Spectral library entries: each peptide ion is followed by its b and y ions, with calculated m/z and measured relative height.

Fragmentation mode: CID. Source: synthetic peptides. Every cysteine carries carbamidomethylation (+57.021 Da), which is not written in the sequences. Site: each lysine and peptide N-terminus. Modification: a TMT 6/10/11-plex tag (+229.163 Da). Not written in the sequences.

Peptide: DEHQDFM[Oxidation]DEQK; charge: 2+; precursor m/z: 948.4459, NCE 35
<peaks>
(1551.695,17%) (y10)
(1520.616,16%) (b10)
(1422.652,5%) (y9)
(1392.557,9%) (b9)
(1285.593,1%) (y8)
(1263.515,68%) (b8)
(1157.535,18%) (y7)
(1148.488,1%) (b7)
(1042.508,43%) (y6)
(1001.453,12%) (b6)
(895.439,9%) (y5)
(854.384,100%) (b5)
(776.351,10%) (y10++)
(760.812,8%) (b10++)
(748.404,19%) (y4)
(739.357,22%) (b4)
(711.830,1%) (y9++)
(696.782,3%) (b9++)
(633.377,94%) (y3)
(632.261,8%) (b8++)
(611.299,14%) (b3)
(574.748,1%) (b7++)
(504.334,18%) (y2)
(474.240,14%) (b2)
(376.276,19%) (y1)
(345.197,32%) (b1)
</peaks>

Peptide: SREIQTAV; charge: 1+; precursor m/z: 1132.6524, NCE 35
<peaks>
(1015.573,100%) (b7)
(944.536,59%) (b6)
(843.489,38%) (b5)
(816.457,21%) (y7)
(715.430,24%) (b4)
(602.346,48%) (b3)
(473.303,18%) (b2)
(317.202,9%) (b1)
</peaks>

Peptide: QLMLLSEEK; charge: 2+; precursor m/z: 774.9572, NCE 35
<peaks>
(1191.686,72%) (y8)
(1173.639,41%) (b8)
(1078.602,72%) (y7)
(1044.596,28%) (b7)
(947.561,68%) (y6)
(915.553,24%) (b6)
(834.477,76%) (y5)
(828.521,76%) (b5)
(721.393,100%) (y4)
(715.437,85%) (b4)
(634.361,24%) (y3)
(602.353,78%) (b3)
(505.318,46%) (y2)
(471.313,49%) (b2)
(376.276,32%) (y1)
(358.229,50%) (b1)
</peaks>

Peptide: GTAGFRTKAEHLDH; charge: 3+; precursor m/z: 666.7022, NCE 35
<peaks>
(922.015,100%) (b13++)
(864.501,20%) (b12++)
(807.959,27%) (b11++)
(739.430,33%) (b10++)
(650.289,13%) (y5)
(639.390,7%) (b8++)
</peaks>

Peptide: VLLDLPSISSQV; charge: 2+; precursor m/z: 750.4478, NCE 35
<peaks>
(1254.751,12%) (b10)
(1171.657,4%) (y11)
(1167.719,14%) (b9)
(1080.687,73%) (b8)
(1058.573,4%) (y10)
(967.603,13%) (b7)
(945.489,5%) (y9)
(880.570,1%) (b6)
(830.462,7%) (y8)
(783.518,100%) (b5)
(717.378,63%) (y7)
(670.434,10%) (b4)
(620.325,1%) (y6)
(555.407,8%) (b3)
(533.293,6%) (y5)
(442.323,4%) (b2)
(420.209,18%) (y4)
(333.177,4%) (y3)
(329.239,3%) (b1)
(246.145,4%) (y2)
</peaks>

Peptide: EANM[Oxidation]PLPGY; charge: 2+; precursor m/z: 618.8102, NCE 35
<peaks>
(901.465,100%) (b6)
(693.328,1%) (y6)
(691.328,8%) (b4)
(546.292,5%) (y5)
(336.155,74%) (y3)
(239.103,1%) (y2)
</peaks>

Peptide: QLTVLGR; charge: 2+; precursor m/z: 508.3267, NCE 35
<peaks>
(841.534,68%) (b6)
(784.513,93%) (b5)
(671.429,100%) (b4)
(658.425,88%) (y6)
(572.361,51%) (b3)
(545.341,45%) (y5)
(471.313,42%) (b2)
(444.293,17%) (y4)
(358.229,76%) (b1)
(345.224,11%) (y3)
(329.716,4%) (y6++)
(232.140,8%) (y2)
(175.119,32%) (y1)
</peaks>

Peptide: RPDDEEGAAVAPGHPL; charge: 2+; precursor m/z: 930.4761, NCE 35
<peaks>
(1631.797,6%) (b14)
(1494.739,6%) (b13)
(1474.681,4%) (y15)
(1437.717,1%) (b12)
(1340.664,62%) (b11)
(1269.627,25%) (b10)
(1262.601,10%) (y13)
(1170.559,8%) (b9)
(1147.574,14%) (y12)
(1099.522,6%) (b8)
(1028.485,2%) (b7)
(1018.532,2%) (y11)
(971.463,9%) (b6)
(889.489,16%) (y10)
(864.929,12%) (b15++)
(842.421,8%) (b5)
(832.468,5%) (y9)
(816.402,100%) (b14++)
(761.430,3%) (y8)
(747.873,10%) (b13++)
(719.362,2%) (b12++)
(713.378,28%) (b4)
(690.393,3%) (y7)
(670.836,19%) (b11++)
(635.317,8%) (b10++)
(598.351,17%) (b3)
(591.325,10%) (y6)
(585.783,6%) (b9++)
(574.291,2%) (y12++)
(550.265,4%) (b8++)
(520.288,22%) (y5)
(386.271,5%) (b1)
(366.214,2%) (y3)
</peaks>

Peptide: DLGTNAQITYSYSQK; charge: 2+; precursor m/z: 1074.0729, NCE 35
<peaks>
(1802.949,18%) (y14)
(1771.870,6%) (b14)
(1689.865,23%) (y13)
(1643.811,6%) (b13)
(1632.843,13%) (y12)
(1556.779,2%) (b12)
(1531.795,15%) (y11)
(1417.752,20%) (y10)
(1393.716,20%) (b11)
(1346.715,20%) (y9)
(1306.684,9%) (b10)
(1218.657,58%) (y8)
(1143.621,12%) (b9)
(1105.573,71%) (y7)
(1042.573,100%) (b8)
(1004.525,39%) (y6)
(929.489,75%) (b7)
(901.978,13%) (y14++)
(841.462,68%) (y5)
(801.430,39%) (b6)
(754.430,23%) (y4)
(730.393,56%) (b5)
(673.861,2%) (y9++)
(616.350,14%) (b4)
(591.366,33%) (y3)
(515.303,17%) (b3)
(504.334,7%) (y2)
(458.281,12%) (b2)
(376.276,17%) (y1)
(345.197,30%) (b1)
</peaks>

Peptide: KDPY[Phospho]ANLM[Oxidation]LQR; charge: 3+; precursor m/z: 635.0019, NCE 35
<peaks>
(1201.544,19%) (y9)
(864.943,2%) (b10++)
(702.455,4%) (b2)
(614.312,47%) (b6++)
(601.275,6%) (y9++)
(587.428,2%) (b1)
(351.731,100%) (b2++)
(294.218,2%) (b1++)
</peaks>

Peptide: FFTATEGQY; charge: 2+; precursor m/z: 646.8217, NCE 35
<peaks>
(1111.562,18%) (b8)
(983.504,18%) (b7)
(926.482,100%) (b6)
(916.405,3%) (y8)
(797.440,76%) (b5)
(769.336,9%) (y7)
(696.392,54%) (b4)
(668.289,4%) (y6)
(625.355,41%) (b3)
(597.251,26%) (y5)
(524.307,24%) (b2)
(496.204,18%) (y4)
(377.239,7%) (b1)
(367.161,16%) (y3)
(310.140,7%) (y2)
</peaks>